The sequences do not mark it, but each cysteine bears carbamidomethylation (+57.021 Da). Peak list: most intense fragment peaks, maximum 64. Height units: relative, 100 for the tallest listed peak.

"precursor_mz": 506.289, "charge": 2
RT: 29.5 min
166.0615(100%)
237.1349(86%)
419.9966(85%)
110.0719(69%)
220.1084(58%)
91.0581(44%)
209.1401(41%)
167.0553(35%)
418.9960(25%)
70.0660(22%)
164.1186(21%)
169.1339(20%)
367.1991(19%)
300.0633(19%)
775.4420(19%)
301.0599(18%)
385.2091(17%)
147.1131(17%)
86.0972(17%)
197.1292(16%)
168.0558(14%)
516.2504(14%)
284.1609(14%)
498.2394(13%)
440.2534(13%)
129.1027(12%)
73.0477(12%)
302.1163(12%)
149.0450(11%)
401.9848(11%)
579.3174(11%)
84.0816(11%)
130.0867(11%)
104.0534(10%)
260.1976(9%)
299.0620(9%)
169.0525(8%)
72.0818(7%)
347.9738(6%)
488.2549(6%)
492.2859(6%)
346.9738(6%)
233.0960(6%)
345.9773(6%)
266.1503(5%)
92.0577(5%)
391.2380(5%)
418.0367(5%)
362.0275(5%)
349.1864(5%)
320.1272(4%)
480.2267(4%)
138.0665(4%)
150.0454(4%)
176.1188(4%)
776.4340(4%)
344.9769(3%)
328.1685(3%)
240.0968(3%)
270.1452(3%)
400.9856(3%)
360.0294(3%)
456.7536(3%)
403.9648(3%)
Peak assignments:
ion	m/z
imm. P	70.0660
imm. V	72.0818
imm. K-NH3	84.0816
imm. L/I	86.0972
imm. M	104.0534
imm. H	110.0719
y1-H2O	129.1027
y1-NH3	130.0867
y1	147.1131
a2	209.1401
b2	237.1349
y2	260.1976
internal PVS-H2O	266.1503
internal PVS	284.1609
internal STM-H2O	302.1163
internal STM	320.1272
internal PVST	385.2091
y3	391.2380
y8^2+	456.7536
y4	492.2859
internal PVSTM	516.2504
y5	579.3174
y7	775.4420
Candidate sequences:
1. VHPVSTMIK [confident, 99%]
Formula: C45H78N12O12S
Monoisotopic mass: 1010.5583 Da
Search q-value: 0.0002
Organism: Homo sapiens
Stretches of unproven order: P3-V4

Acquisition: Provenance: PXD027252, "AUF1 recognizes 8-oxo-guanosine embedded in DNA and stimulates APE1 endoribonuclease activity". Taxon: Homo sapiens. The proteins underwent trypsin digestion. The peptide ions were fragmented by HCD; the mass spectrometer was Q Exactive.